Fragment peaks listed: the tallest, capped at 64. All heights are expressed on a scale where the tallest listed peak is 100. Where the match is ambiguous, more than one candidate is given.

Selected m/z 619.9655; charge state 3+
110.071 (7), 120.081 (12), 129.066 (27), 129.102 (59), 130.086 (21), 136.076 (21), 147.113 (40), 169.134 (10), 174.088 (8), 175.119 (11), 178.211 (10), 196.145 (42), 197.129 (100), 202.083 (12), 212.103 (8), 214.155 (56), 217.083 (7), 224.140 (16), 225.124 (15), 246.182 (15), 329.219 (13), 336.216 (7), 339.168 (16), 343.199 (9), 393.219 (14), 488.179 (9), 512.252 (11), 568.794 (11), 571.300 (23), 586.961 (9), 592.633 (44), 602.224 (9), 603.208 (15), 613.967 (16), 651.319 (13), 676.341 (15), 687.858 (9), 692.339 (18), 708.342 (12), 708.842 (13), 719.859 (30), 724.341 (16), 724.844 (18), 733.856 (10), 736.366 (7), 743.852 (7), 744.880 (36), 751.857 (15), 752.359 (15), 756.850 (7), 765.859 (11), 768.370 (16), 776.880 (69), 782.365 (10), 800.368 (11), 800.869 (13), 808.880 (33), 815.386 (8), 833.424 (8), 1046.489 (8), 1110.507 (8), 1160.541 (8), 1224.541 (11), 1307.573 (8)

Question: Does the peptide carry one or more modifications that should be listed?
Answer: Yes (oxidation on M11 and oxidation on M13).

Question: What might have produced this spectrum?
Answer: QINSNTLRFEM[+15.9949]DM[+15.9949]VK, probability 99%

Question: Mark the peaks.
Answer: 776.880 (y13-CH4SO(2+)), 129.102 (y1-H2O), 214.155 (a2), 147.113 (y1), 808.880 (y13(2+)), 719.859 (y12-CH4SO(2+)), 130.086 (y1-NH3), 724.844 (b12-H2O(2+) M+1), 224.140 (b2-H2O), 724.341 (b12-H2O(2+)), 613.967 (precursor-H2O(3+)), 339.168 (b3-NH3), 225.124 (b2-NH3), 676.341 (y11-CH4SO(2+)), 246.182 (y2), 752.359 (y12(2+) M+1), 751.857 (y12(2+)), 393.219 (y3), 651.319 (y10(2+)), 329.219 (y3-CH4SO), 708.842 (y11(2+) M+1), 800.869 (y13-NH3(2+) M+1), 708.342 (y11(2+)), 120.081 (immonium F), 800.368 (y13-NH3(2+))

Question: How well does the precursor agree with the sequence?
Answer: The deviation from the calculated m/z of 619.9660 is -0.8 ppm.

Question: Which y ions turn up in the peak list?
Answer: y1, y2, y3, y10, y11, y12 and y13.